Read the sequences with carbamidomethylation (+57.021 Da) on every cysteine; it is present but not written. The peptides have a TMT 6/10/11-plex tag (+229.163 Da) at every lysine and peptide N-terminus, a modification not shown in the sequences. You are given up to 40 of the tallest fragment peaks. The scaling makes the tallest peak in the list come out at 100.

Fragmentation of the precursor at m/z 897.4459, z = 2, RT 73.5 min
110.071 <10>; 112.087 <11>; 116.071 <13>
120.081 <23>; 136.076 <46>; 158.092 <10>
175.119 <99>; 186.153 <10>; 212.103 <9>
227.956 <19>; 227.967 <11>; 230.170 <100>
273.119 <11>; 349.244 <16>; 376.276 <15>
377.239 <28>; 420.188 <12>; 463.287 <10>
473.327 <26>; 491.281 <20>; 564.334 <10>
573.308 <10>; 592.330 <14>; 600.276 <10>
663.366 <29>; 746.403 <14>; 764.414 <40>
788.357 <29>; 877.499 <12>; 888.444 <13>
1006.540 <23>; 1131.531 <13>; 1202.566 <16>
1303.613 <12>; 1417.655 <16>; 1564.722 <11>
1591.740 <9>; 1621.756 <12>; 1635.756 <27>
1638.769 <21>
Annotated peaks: 112.087 Imm-R-NH3, 120.081 Imm-F, 136.076 Imm-Y, 158.092 y1-NH3, 175.119 y1, 230.170 tag ion, 273.119 y2-NH3, 349.244 a1, 377.239 b1, 420.188 y3-NH3, 463.287 a2, 491.281 b2, 564.334 a3, 592.330 b3, 600.276 y4, 663.366 b4, 746.403 b5-H2O, 764.414 b5, 788.357 y6, 877.499 b6, 888.444 prec-H2O 2+, 1006.540 b7, 1131.531 y9, 1202.566 y10, 1303.613 y11, 1417.655 y12
Ranked matches:
#1 FNTATLESTYFDR | confident
Modifications: only the fixed ones | Formula: C78[13C]4H121N18[15N]O26 | Monoisotopic mass: 1792.8835 Da | Precursor mass error: -3.5 ppm | Backbone bonds with an ion: 9 of 12 | From protein: Hydroxymethylglutaryl-CoA synthase (Hmgs, Q7K4Q9) | Position in protein: 292-304

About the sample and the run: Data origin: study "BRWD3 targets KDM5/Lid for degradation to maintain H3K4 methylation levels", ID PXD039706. Source organism: Drosophila melanogaster. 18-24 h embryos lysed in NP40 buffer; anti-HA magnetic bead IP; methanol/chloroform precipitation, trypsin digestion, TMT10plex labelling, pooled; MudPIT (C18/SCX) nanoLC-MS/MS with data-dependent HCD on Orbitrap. Recorded for this sample: material: embryos; time: 18-24 h after egg laying; extract: anti-HA immunoprecipitation; mixed conditions: BRWD3-HA IP and Oregon-R control IP, 3 replicates each. Proteins were proteolysed with trypsin. Note that the data were acquired on Orbitrap Fusion with HCD fragmentation.